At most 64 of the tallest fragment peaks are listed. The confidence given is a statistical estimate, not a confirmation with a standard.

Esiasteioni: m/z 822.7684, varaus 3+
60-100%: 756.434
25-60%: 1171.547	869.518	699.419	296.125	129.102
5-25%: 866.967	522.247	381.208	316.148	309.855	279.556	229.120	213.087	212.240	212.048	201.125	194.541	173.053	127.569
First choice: VESLKVGDPMDPDTIIGPLINSR
Est. probability: 0.90
Next best: nothing close
Modifications: none
Theoretical neutral mass: 2465.2836 Da
Error: -0.1 ppm
From protein: Benzaldehyde dehydrogenase YfmT (yfmT, O06478)
Order not shown by the fragments: V1-E2, L4-D11, P12-I15, P18-R23
Peaks accounted for:
| m/z | ion |
|---|---|
| 201.13 | a(2) |
| 213.09 | internal-DP |
| 229.12 | b(2) |
| 316.15 | b(3) |
| 699.42 | y(6) |
| 756.43 | y(7) |
| 869.52 | y(8) |
| 1171.55 | b(11) |

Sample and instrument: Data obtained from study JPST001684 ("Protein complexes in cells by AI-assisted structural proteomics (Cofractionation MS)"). Taxon: Bacillus subtilis subsp. subtilis str. 168. Recorded for this sample: strain: 168. Enzymatic digestion was performed using trypsin. Which instrument? Q Exactive.